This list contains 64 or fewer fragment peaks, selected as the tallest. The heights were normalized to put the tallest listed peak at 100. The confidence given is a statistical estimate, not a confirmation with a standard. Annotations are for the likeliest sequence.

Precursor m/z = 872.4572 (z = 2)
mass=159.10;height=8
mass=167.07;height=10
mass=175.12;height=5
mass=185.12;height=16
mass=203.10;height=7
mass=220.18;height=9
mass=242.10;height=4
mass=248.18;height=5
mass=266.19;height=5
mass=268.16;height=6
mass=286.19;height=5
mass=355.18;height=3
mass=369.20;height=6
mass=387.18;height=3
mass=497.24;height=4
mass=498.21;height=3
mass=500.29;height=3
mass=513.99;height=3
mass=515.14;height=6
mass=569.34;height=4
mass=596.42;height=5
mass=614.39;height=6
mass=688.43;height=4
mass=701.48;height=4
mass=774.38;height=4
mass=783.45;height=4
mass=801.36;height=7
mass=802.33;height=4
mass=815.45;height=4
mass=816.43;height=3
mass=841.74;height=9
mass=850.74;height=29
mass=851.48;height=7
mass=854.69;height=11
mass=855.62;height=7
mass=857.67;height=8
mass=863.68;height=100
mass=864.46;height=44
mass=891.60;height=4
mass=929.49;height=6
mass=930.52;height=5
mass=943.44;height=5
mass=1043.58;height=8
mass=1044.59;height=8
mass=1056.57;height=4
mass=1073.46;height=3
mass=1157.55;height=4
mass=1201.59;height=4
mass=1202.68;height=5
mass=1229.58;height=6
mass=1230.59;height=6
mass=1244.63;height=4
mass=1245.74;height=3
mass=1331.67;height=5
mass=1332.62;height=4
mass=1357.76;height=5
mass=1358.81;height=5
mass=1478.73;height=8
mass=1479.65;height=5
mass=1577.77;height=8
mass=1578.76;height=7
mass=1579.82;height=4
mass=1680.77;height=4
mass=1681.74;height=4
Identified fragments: y1 +R[Label:13C(6)15N(4)] at 185.12, y2 +T at 286.19, y3 +T at 387.18, y4 +Q at 515.14, y5 +W at 701.48, y6 +N at 815.45, y7 +Q at 943.44, y8 +L at 1056.57, y9 +T at 1157.55, y10 +S at 1244.63, y11 +S at 1331.67, y12 +F at 1478.73, y13 +V at 1577.77, b2 +R[Label:13C(6)15N(4)]V at 266.19, b4 +FS at 500.29, b6 +ST at 688.43, b7 +L at 801.36, b8 +Q at 929.49, b9 +N at 1043.58, b10 +W at 1229.58, b11 +Q at 1357.76, y1-H2O at 167.07, y2-H2O at 268.16, y3-H2O at 369.20, y4-H2O at 497.24, b2-H2O at 248.18, b5-H2O at 569.34, b7-H2O at 783.45, a10 at 1201.59, prec-H2O²⁺ at 863.68, W immonium at 159.10, b7+i at 802.33, b10+i at 1230.59, y10+i at 1245.74, y11+i at 1332.62, b11+i at 1358.81, y12+i at 1479.65, y13+i at 1578.76
Candidates:
1. R[Label:13C(6)15N(4)]VFSSTLQNWQTTR[Label:13C(6)15N(4)] (prob. 99%)
Mods: a heavy SILAC label on R1 and a heavy SILAC label on R14 | Theoretical neutral mass: 1742.8967 Da | Precursor mass error: +1.8 ppm | Share of listed intensity explained: 60% | Bond coverage: 13 of 13 | Species: Homo sapiens | Observed mass: 1742.900 Da

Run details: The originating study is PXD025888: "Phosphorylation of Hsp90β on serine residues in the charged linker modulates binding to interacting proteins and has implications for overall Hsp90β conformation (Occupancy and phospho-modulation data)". This one is from Homo sapiens. Instrument for these spectra: Orbitrap Fusion. Expect fragment mass errors of up to 0.5 m/z.